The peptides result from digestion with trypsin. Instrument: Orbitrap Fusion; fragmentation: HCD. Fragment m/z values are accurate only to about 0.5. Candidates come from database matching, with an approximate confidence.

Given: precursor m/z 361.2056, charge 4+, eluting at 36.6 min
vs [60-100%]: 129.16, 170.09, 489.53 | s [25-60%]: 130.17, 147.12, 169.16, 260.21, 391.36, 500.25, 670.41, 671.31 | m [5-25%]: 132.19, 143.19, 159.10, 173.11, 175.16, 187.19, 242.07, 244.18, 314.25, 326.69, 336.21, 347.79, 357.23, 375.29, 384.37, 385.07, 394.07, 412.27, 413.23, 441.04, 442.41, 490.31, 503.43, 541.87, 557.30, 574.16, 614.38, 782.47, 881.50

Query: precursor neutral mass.
Neutral mass: 1440.793 Da; formula: (m/z − 1.00728) × 4.

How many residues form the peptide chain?
13 residues.

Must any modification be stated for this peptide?
None to report.

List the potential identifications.
TGLDRIDPAKDLK - very high, 99%

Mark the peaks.
m/z 129.16: y1-H2O
m/z 147.12: y1
m/z 159.10: b2
m/z 244.18: a3
m/z 260.21: y2
m/z 336.21: y6(2+)
m/z 375.29: y3
m/z 394.07: y7(2+)
m/z 503.43: y4
m/z 557.30: y5-NH3
m/z 881.50: y8-H2O

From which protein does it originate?
NAD(P)/FAD-dependent oxidoreductase (KEC54_14885, A0AAX3W9I3), residues 206 to 218; it is shared, with other genes numbering 2.

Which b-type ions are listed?
b2.

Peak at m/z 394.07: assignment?
Ion y7(2+) is the peak at m/z 394.07: the last 7 residues (DPAKDLK), charge 2+.

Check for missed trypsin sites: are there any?
Yes, 2; the enzyme did not cut after R5 and K10.